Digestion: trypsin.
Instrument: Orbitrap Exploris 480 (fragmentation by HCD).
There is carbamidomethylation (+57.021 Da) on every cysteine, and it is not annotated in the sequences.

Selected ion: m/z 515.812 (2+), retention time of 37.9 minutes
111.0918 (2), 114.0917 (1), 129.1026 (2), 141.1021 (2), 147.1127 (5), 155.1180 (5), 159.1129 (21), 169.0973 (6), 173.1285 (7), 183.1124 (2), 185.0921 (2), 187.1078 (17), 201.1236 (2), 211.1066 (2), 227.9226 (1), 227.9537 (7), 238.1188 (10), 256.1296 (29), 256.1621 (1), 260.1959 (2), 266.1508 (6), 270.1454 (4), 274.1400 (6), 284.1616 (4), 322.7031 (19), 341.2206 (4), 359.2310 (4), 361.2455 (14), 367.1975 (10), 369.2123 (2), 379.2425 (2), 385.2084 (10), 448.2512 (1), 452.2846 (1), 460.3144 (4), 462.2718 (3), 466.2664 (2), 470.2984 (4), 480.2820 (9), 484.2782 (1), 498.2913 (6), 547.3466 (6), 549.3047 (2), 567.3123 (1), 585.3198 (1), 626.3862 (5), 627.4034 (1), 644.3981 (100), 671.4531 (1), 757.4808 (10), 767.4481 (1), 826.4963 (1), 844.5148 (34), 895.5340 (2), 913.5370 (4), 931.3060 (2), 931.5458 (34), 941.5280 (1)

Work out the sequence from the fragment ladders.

With a charge of 2+, the precursor at m/z 515.812 amounts to 1029.609 Da as a neutral molecule.

From a start of water plus a proton (19.018), the y ions read from the C-terminal end:
y1 147.1127: +128.0949 = K
y2 260.1959: +113.0832 = L/I
y3 361.2455: +101.0496 = T
y4 460.3144: +99.0689 = V
y5 547.3466: +87.0322 = S
y6 644.3981: +97.0515 = P
y7 757.4808: +113.0827 = L/I
y8 844.5148: +87.0340 = S
y9 931.5458: +87.0310 = S
Remaining mass between the last y ion and MH+: 99.07 = V

b series, N-terminal end first, starting from the mass of a proton (1.007):
b2 187.1078: +186.1005 = a mass that would fit S + V
b3 274.1400: +87.0322 = S
b5 484.2782: +210.1382 = a mass that would fit L/I + P

The spectrum matches VSSLPSVTLK, whose calculated mass is 1029.607 Da. The mass differences alone cannot distinguish L from I.

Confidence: 99%
Marked peaks: 147.1127 = y1; 260.1959 = y2; 361.2455 = y3; 460.3144 = y4; 547.3466 = y5; 644.3981 = y6; 322.7031 = y6(2+); 757.4808 = y7; 379.2425 = y7(2+); 844.5148 = y8; 931.5458 = y9; 187.1078 = b2; 274.1400 = b3; 484.2782 = b5; 129.1026 = y1-H2O; 626.3862 = y6-H2O; 826.4963 = y8-H2O; 913.5370 = y9-H2O; 169.0973 = b2-H2O; 256.1296 = b3-H2O; 369.2123 = b4-H2O; 466.2664 = b5-H2O; 159.1129 = a2; 173.1285 = SL-CO internal; 183.1124 = SL-H2O internal; 185.0921 = PS internal; 201.1236 = SL internal; 266.1508 = PSV-H2O internal; 284.1616 = PSV internal; 385.2084 = SSLP internal; 498.2913 = PSVTL internal